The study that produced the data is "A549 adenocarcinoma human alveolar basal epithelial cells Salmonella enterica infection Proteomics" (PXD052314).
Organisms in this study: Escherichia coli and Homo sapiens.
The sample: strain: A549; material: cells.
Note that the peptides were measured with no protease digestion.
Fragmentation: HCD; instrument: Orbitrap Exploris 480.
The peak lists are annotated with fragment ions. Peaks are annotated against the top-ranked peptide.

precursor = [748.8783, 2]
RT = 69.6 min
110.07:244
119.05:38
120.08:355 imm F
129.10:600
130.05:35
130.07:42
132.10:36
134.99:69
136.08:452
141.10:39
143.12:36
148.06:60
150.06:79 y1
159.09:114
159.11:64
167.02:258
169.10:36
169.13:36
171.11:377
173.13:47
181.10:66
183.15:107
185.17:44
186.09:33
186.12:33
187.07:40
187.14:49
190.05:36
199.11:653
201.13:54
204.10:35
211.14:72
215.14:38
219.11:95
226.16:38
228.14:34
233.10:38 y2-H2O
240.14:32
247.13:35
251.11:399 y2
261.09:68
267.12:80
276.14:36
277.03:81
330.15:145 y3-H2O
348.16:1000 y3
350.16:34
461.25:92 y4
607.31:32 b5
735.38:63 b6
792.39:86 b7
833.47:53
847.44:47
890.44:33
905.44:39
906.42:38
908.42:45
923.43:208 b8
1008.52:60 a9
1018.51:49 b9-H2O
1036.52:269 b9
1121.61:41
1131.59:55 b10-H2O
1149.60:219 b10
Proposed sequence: KTEFTQGMILPTM - 99%
Modified residues: none; Formula: C66H109N15O20S2; Monoisotopic mass: 1495.7415 Da; Error: +0.4 ppm; Matched intensity: 40%; Bond coverage: 8 of 12; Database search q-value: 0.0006; Protein match: Activator of 90 kDa heat shock protein ATPase homolog 1 (AHSA1, O95433); Location: 156-168; Protein's organism: Homo sapiens; Observed mass: 1495.742 Da